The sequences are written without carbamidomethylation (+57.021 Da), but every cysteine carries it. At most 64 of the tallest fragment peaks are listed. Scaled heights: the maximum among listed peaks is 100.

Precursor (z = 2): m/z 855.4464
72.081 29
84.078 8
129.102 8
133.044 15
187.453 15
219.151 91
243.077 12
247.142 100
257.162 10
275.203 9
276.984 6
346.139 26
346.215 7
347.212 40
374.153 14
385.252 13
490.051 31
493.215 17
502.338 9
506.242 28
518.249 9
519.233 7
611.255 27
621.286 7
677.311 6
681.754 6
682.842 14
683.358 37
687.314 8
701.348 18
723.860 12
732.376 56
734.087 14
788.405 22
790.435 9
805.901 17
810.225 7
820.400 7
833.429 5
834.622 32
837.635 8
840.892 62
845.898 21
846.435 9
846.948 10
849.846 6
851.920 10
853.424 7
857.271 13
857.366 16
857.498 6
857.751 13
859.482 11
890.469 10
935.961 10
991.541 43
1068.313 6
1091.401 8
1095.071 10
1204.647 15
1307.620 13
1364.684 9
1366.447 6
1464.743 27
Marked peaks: b2 (247.14); a2 (219.15); y14^2 (732.38); y9 (991.54); immonium V (72.08); b4 (506.24); b7-18 (701.35); y15^2 (805.90); y12 (1204.65); immonium C(cam) (133.04); y13^2 (682.84); y3-18 (385.25); b13 (1307.62); y14-17^2 (723.86); prec-17^2 (846.95); int QK (257.16); y13 (1364.68); y4 (502.34); y2 (275.20); prec-18^2 (846.44); y1-18 (129.10); b8 (820.40); b3 (346.22)
Peptide: VFVCGGVTTATDVQKK
Confidence: 99%
Runners-up: none in contention
PTMs: only the fixed ones
Chemical formula: C74H124N20O24S
Calculated monoisotopic mass: 1708.8818 Da
Matched intensity: 47%
Bond coverage: 9 of 15
Precursor neutral mass: 1708.878 Da
Stretches of unproven order: G5-V7, T9-D12

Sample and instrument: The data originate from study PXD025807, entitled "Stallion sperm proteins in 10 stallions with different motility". The sample was sourced from Equus caballus. The sample: material: spermatozoa; method: reversed-phase UHPLC, positive ESI, Q-TOF, auto MS/MS, label-free. Digestion: trypsin. MS2 fragmentation method: CID.